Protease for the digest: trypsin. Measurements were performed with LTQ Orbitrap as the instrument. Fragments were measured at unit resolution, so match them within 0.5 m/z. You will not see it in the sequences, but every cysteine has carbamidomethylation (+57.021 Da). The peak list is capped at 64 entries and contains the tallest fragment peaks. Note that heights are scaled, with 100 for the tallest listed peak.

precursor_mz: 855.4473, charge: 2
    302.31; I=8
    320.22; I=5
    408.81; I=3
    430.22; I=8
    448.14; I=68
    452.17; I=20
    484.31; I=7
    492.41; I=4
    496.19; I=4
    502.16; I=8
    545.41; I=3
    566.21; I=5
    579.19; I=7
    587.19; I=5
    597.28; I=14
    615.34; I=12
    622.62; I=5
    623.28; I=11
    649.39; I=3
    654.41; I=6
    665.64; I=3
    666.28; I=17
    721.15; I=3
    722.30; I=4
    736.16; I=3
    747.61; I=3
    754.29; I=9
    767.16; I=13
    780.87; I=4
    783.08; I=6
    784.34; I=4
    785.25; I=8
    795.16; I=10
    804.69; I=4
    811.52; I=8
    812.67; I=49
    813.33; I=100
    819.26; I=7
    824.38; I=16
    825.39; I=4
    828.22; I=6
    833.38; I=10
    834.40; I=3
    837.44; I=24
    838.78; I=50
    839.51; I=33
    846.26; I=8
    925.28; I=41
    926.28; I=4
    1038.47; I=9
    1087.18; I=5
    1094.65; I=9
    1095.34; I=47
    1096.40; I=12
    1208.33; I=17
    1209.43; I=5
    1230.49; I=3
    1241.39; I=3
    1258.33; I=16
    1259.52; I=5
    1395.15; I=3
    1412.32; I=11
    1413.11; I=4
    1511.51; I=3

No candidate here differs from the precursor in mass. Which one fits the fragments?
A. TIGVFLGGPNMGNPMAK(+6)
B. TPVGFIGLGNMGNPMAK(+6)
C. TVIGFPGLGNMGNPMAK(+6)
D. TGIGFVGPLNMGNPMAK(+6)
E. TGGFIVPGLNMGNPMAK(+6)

B, i.e. TPVGFIGLGNMGNPMAK(+6).

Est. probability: 99%
Annotation: y11 1095.34; y9 925.28; y4 452.17; y12 1208.33; b9-H2O 824.38; b13 1258.33; b6-H2O 597.28; b8-H2O 767.16; y11 13C 1096.40; b6 615.34; y14 1412.32; y6 623.28; y7 754.29; y10 1038.47; b5 502.16; b8 785.25; b5-H2O 484.31; b7-H2O 654.41; a6 587.19; y12 13C 1209.43; y5 566.21; b13 13C 1259.52; b9-H2O 13C 825.39; y9 13C 926.28; y7-H2O 736.16; a13 1230.49; b13-NH3 1241.39